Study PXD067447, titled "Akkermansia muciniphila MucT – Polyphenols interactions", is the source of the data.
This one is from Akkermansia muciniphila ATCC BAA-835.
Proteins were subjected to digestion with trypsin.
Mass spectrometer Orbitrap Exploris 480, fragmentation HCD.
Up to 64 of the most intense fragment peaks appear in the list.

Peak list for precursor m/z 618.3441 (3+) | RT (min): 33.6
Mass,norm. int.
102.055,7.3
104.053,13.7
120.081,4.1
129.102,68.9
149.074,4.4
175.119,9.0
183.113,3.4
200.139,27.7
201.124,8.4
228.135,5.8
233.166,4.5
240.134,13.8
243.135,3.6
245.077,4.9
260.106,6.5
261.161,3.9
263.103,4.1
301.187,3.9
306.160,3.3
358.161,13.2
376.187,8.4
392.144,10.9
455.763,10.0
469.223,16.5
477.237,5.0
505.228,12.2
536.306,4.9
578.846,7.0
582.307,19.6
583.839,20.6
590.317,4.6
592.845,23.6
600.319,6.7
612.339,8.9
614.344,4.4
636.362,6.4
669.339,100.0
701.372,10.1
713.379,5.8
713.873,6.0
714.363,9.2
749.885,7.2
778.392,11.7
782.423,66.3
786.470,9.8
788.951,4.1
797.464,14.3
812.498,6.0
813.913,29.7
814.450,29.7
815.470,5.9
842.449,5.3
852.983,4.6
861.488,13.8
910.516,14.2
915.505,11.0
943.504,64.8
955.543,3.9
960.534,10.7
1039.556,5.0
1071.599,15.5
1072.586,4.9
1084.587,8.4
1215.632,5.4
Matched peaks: imm E 102.06, imm M 104.05, y1 175.12, internal-SL-H2O 183.11, internal-SL 201.12, internal-LE 243.14, b2 260.11, y2 306.16, y7²⁺ 455.76, y3 469.22, b9²⁺ 536.31, y4 582.31, b10-H2O²⁺ 583.84, b10²⁺ 592.85, prec-H2O³⁺ 612.34, b5 614.34, b11²⁺ 636.36, y5 669.34, b6 701.37, y6 782.42, y13-NH3²⁺ 788.95, y13²⁺ 797.46, y14-NH3²⁺ 852.98, y14²⁺ 861.49, y7 910.52, a8 915.51, b8 943.50, y8 1039.56, b9 1071.60
Proposed sequence: MQVRVSLEKLSLYMR (firm)
Mods: none
Chemical formula: C81H141N23O22S2
Precursor error: +2.3 ppm
Share of listed intensity explained: 57%
Backbone bonds with an ion: 12 of 14
From protein: Uncharacterized protein (Amuc_1102, B2UR43)
Location: 31-45
Precursor neutral mass: 1852.010 Da
Probably co-isolated: NIAGPWMELKNPCVGPK, charge 3, m/z 618.65; its peaks: b2 228.14, y3 301.19, y6 600.32, y7 714.36, y9 955.54, y10 1084.59